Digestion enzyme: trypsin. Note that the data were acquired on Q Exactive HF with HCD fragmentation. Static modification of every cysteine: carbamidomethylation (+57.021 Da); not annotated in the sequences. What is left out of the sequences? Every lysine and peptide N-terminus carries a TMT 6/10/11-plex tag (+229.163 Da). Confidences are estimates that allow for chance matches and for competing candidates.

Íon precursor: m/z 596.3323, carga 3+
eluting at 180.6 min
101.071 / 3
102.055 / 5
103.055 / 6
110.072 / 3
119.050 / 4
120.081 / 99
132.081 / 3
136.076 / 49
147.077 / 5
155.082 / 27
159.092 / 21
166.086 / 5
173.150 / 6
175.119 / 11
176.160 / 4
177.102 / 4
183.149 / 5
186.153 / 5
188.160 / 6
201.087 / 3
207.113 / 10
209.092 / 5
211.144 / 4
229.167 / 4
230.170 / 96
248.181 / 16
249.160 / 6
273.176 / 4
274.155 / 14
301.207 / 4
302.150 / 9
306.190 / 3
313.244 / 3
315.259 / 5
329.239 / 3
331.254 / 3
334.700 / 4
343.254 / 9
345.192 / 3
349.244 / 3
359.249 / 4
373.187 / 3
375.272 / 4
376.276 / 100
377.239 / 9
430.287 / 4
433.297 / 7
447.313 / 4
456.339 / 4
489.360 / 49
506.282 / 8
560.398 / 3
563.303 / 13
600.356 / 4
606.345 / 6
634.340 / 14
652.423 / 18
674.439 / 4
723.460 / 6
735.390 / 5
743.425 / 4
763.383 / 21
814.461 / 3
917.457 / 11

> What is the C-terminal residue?
The residue is lysine (K).

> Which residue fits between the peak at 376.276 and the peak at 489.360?
Subtraction gives 113.084, which matches the residue mass of leucine or isoleucine (L/I) (113.084).

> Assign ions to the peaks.
- y1, 376.28
- y2, 489.36
- y3, 652.42
- y4, 723.46
- b1, 377.24
- b2, 506.28
- b3, 563.30
- b4, 634.34
- b5, 763.38
- b7, 917.46
- y1-NH3, 359.25
- a1, 349.24
- a4, 606.35
- a5, 735.39
- internal PG, 155.08
- internal AE, 201.09
- internal PGF, 302.15
- internal PGFA, 373.19
- immonium E, 102.06
- immonium F, 120.08
- immonium Y, 136.08
- intact tag, 230.17

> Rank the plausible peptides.
FEGAEPGFAYLK (secure)